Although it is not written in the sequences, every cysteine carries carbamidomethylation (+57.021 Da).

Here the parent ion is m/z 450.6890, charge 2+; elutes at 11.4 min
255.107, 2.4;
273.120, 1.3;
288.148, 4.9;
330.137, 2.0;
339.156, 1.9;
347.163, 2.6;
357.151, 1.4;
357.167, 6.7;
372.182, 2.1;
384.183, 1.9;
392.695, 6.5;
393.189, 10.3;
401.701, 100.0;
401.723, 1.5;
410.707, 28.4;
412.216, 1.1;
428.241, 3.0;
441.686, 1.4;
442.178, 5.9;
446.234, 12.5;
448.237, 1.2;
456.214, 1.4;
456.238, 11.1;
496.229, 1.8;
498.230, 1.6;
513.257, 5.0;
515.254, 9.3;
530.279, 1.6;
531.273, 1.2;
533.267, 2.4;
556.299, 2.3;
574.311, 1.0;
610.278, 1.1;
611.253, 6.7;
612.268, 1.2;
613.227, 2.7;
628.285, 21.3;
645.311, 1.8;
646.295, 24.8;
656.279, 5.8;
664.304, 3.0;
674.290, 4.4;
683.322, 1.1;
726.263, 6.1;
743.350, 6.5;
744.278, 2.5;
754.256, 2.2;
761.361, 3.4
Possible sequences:
  RMS[Phospho]VGDR (0.99)
Modifications: phosphorylation on S3
Matched intensity: 66%
Source protein: Tensin-1 (TNS1, Q9HBL0)
Species: Homo sapiens
Precursor neutral mass: 899.363 Da
Identified fragments: y2-17 = 273.120; b2 = 288.148; y3-17 = 330.137; y3 = 347.163; b3-98 = 357.167; precursor-98^2+ = 401.701; precursor-18^2+ = 441.686; precursor-17^2+ = 442.178; y4 = 446.234; b4-98 = 456.238; b5-98 = 513.257; y5-98 = 515.254; y5 = 613.227; b6-98 = 628.285; y6-98 = 646.295; b6 = 726.263; y6 = 744.278

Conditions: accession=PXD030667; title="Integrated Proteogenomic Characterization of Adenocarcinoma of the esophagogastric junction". The sample was obtained from Homo sapiens. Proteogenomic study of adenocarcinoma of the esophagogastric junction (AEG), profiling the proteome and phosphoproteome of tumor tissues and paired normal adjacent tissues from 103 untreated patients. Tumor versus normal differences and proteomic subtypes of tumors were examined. Protein digestion was performed with trypsin. Spectra were acquired on autoflex.